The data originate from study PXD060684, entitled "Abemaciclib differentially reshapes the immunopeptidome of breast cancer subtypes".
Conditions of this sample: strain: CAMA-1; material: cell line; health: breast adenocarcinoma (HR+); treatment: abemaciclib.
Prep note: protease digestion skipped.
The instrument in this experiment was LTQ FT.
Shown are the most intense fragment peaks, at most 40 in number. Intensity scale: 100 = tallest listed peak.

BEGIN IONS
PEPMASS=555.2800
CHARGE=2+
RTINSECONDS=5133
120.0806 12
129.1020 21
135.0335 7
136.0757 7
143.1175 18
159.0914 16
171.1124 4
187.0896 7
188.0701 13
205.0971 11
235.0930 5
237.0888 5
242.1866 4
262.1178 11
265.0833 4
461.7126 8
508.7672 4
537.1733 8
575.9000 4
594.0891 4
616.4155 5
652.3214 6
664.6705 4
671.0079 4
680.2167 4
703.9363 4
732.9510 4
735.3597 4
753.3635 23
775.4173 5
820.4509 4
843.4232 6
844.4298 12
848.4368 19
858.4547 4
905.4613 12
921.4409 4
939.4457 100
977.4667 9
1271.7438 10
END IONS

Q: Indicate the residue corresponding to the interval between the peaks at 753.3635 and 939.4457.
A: Here the gap is 186.0822, a match for tryptophan (W) with its residue mass of 186.0793.

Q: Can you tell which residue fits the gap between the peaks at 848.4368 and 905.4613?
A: A gap of 57.0245 fits glycine (G), residue mass 57.0215.

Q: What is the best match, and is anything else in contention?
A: AVWTRAYGW (confident)

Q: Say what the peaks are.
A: 205.0971 -> y1; 262.1178 -> y2; 652.3214 -> y5; 753.3635 -> y6; 939.4457 -> y7; 171.1124 -> b2; 848.4368 -> b7; 905.4613 -> b8; 735.3597 -> y6-18; 921.4409 -> y7-18; 461.7126 -> y7-17^2; 143.1175 -> a2; 136.0757 -> immonium Y; 159.0914 -> immonium W

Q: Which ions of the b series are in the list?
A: b2, b7 and b8.

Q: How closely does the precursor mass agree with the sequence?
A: m/z (calc) = 555.2800; error = 0.0 ppm.